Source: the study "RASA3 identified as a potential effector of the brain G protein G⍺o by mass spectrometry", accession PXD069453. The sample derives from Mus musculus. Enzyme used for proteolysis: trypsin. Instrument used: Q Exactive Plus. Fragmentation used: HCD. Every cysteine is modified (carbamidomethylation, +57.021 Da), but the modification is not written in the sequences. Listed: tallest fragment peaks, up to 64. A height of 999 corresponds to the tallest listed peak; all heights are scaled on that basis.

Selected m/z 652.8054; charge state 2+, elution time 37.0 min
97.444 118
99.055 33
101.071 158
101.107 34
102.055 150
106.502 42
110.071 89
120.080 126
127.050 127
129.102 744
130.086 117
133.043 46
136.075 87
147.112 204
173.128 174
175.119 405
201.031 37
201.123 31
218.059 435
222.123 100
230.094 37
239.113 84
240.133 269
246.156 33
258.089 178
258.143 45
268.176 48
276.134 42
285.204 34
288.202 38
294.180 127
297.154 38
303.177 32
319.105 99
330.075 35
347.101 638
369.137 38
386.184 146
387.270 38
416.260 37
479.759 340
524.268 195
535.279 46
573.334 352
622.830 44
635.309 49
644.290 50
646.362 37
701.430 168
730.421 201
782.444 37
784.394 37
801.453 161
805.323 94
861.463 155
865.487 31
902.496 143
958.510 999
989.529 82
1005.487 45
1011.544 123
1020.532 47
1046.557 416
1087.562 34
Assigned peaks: y1 = 175.119; y2 = 288.202; y3 = 387.270; y5 = 573.334; y6 = 701.430; y7 = 861.463; y8 = 958.510; y8 2+ = 479.759; y9 = 1087.562; b2 = 218.059; b3 = 347.101; y9-H2O 2+ = 535.279; a1 = 133.043; a3 = 319.105; precursor-NH3 2+ = 644.290; int. PC-CO = 230.094; int. PC = 258.089; int. PCK = 386.184; immonium K = 101.107; immonium E = 102.055
Best candidate: CGEPCKGEVLR
Probability: 99%
Mods: only the fixed ones
Elemental formula: C52H89N17O18S2
Theoretical neutral mass: 1303.6013 Da
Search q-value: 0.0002